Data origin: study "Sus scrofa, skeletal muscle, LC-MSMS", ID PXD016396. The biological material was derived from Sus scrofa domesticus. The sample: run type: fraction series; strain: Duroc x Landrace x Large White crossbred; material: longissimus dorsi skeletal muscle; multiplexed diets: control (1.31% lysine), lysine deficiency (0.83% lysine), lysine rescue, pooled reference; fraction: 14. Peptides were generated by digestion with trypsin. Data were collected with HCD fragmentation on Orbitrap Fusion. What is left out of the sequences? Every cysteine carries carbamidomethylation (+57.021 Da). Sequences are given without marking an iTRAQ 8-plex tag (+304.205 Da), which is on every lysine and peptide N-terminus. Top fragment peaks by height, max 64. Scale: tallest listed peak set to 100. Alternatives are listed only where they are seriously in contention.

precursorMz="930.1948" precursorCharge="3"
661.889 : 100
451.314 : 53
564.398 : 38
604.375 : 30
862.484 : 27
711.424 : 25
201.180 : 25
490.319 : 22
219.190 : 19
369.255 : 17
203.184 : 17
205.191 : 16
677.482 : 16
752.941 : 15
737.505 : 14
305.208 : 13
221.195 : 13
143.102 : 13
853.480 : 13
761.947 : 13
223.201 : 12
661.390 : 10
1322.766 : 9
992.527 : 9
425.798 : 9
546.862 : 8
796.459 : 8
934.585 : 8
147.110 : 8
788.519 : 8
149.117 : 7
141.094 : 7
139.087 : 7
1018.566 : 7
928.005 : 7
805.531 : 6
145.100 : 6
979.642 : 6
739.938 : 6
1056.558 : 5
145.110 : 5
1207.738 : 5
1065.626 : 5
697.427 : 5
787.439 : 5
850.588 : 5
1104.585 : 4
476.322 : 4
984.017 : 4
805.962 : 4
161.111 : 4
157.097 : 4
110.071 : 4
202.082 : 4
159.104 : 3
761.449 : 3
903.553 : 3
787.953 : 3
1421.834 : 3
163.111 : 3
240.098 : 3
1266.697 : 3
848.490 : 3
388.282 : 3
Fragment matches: 202.082: internal-SN | 369.255: b1^2+ | 425.798: b2^2+ | 451.314: y1 | 490.319: b3^2+ | 546.862: b4^2+ | 564.398: y2 | 604.375: b5^2+ | 661.889: b6^2+ | 677.482: y3 | 711.424: b7^2+ | 737.505: b1 | 752.941: b8-18^2+ | 761.947: b8^2+ | 788.519: y4-17 | 796.459: b9-18^2+ | 805.531: y4 | 850.588: b2 | 853.480: b10-18^2+ | 862.484: b10^2+ | 928.005: b11^2+ | 934.585: y5 | 979.642: b3 | 984.017: b12-17^2+ | 992.527: b12^2+ | 1056.558: b13^2+ | 1065.626: y6 | 1104.585: b14-17^2+ | 1207.738: b5 | 1266.697: y8 | 1322.766: b6 | 1421.834: b7
Proposed peptides: {"KLELDDVTSNMEQIIK": "99%"}
Modifications: only the fixed ones
Chemical formula: C101[13C]21H210N29[15N]3O38S
Calculated monoisotopic mass: 2787.5820 Da
Error: -7.0 ppm
Intensity explained: 67%
Observed mass: 2787.563 Da
Peptide ends: one end was not made by the enzyme
Residues whose order the peaks leave open: S9-N10